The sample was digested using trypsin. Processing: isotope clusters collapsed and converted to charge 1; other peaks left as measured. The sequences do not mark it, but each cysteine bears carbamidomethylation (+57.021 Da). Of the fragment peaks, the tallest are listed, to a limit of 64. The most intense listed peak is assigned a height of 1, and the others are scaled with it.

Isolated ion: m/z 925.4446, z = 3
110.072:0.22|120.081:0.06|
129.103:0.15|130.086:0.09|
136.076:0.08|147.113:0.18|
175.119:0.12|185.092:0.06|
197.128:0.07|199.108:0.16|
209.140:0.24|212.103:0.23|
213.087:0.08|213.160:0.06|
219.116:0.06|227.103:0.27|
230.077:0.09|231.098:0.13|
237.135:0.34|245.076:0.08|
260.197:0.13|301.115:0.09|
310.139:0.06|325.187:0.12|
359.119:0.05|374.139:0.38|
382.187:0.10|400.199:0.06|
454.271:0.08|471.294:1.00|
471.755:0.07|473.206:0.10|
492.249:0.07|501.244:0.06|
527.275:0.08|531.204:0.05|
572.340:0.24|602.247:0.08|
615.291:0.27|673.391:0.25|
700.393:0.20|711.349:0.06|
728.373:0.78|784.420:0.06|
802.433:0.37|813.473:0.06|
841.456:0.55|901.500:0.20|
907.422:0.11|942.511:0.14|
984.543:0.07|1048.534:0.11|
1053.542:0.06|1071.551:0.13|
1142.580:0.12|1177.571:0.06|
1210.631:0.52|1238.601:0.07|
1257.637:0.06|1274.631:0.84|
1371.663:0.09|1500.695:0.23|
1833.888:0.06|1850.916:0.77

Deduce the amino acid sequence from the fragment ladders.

The neutral mass is 2773.312 Da for the 3+ precursor at m/z 925.4446.

y series from the C-terminal end, starting value H2O + H+ (19.018):
y1 147.113: +128.095 = K
y2 260.197: +113.084 = L/I
y4 471.294: +211.097 = a gap (could be N + P, in either order)
y5 572.340: +101.046 = T
y6 673.391: +101.051 = T
y7 802.433: +129.042 = E
y8 901.500: +99.067 = V
y9 1048.534: +147.034 = M(+15.99)
y10 1177.571: +129.037 = E
y11 1274.631: +97.060 = P
MH+ - last y ion: 1499.69 = an unresolved gap

Reading from the N-terminal end, the b series starts at a proton (1.007):
b2 237.135: +236.128 = a gap (could be H + V, in either order)
b3 400.199: +163.064 = Y
b4 501.244: +101.045 = T
b5 615.291: +114.047 = N
b6 728.373: +113.082 = L/I
b7 841.456: +113.083 = L/I
b8 942.511: +101.055 = T
b9 1071.551: +129.040 = E
b10 1142.580: +71.029 = A
b12 1371.663: +229.083 = a gap (could be D + N, in either order)
b13 1500.695: +129.032 = E

These singly charged ions give only part of the sequence: {236.128}YTNLLTEA{229.083}EPEM(+15.99)VETT{211.097}LK. Any L could be I.

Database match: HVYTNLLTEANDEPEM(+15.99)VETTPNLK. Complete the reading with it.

HV accounts for the 236.128 gap (calc. 236.127).
ND accounts for the 229.083 gap (calc. 229.070).
PN accounts for the 211.097 gap (calc. 211.096).
Total: 2773.312 Da calculated, 2773.312 Da from the precursor.

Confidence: 99%
Peak assignments: 147.113 y1 | 260.197 y2 | 471.294 y4 | 572.340 y5 | 673.391 y6 | 802.433 y7 | 901.500 y8 | 1048.534 y9 | 1177.571 y10 | 1274.631 y11 | 237.135 b2 | 400.199 b3 | 501.244 b4 | 615.291 b5 | 728.373 b6 | 841.456 b7 | 942.511 b8 | 471.755 b8²⁺ | 1071.551 b9 | 1142.580 b10 | 1371.663 b12 | 1500.695 b13 | 129.103 y1-H2O | 130.086 y1-NH3 | 454.271 y4-NH3 | 784.420 y7-H2O | 984.543 y9-CH4SO | 1210.631 y11-CH4SO | 382.187 b3-H2O | 711.349 b6-NH3 | 1053.542 b9-H2O | 527.275 b9-H2O²⁺ | 209.140 a2 | 199.108 int. TP | 212.103 int. PN | 213.087 int. TE-H2O | 227.103 int. EP | 230.077 int. ND | 231.098 int. TE | 245.076 int. DE | 301.115 int. AND | 325.187 int. PNL | 359.119 int. NDE | 374.139 int. PEM(+15.99) | 473.206 int. PEM(+15.99)V | 492.249 int. YTNL | 602.247 int. PEM(+15.99)VE | 110.072 H immonium | 136.076 Y immonium